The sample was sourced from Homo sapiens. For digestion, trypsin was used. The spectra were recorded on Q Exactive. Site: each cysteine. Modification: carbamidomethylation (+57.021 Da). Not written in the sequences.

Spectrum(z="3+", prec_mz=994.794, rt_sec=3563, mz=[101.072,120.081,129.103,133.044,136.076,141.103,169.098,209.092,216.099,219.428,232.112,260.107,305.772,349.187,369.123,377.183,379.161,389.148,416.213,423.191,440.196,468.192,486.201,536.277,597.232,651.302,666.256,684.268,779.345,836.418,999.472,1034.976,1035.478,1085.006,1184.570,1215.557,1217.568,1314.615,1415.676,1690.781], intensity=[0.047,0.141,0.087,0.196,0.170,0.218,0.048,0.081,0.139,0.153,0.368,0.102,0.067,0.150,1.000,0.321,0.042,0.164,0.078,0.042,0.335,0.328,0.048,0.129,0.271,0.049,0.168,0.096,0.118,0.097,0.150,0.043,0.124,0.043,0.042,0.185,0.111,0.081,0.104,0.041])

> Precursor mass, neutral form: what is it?
(m/z − 1.00728) × 3 = 2981.360 Da.

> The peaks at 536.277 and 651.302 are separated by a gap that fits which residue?
Peak-to-peak difference 115.025; matches aspartate (D), residue mass 115.027.

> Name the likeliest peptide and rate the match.
EPCVESLVSQYFQTVTDYGKDLM(+15.99)EK, probability 99%

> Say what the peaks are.
369.123 (b3-H2O), 232.112 (CV-CO internal), 468.192 (b4-H2O), 377.183 (FQT internal), 597.232 (b5-H2O), 133.044 (imm(C(cam))), 1215.557 (y10), 136.076 (imm(Y)), 389.148 (CVE internal), 349.187 (YGK internal), 999.472 (y8), 120.081 (imm(F)), 216.099 (SQ internal), 536.277 (y4), 1415.676 (y12), 260.107 (CV internal), 836.418 (y7), 684.268 (b6-H2O), 129.103 (y1-H2O), 1314.615 (y11), 209.092 (b2-H2O), 651.302 (y5), 486.201 (b4), 101.072 (imm(Q)), 1034.976 (y17++), 1184.570 (y20++), 379.161 (SQY internal), 423.191 (y3), 1690.781 (y14)

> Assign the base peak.
Peak m/z 369.123 -> b3-H2O: the first 3 residues (EPC), charge 1+ after loss of water.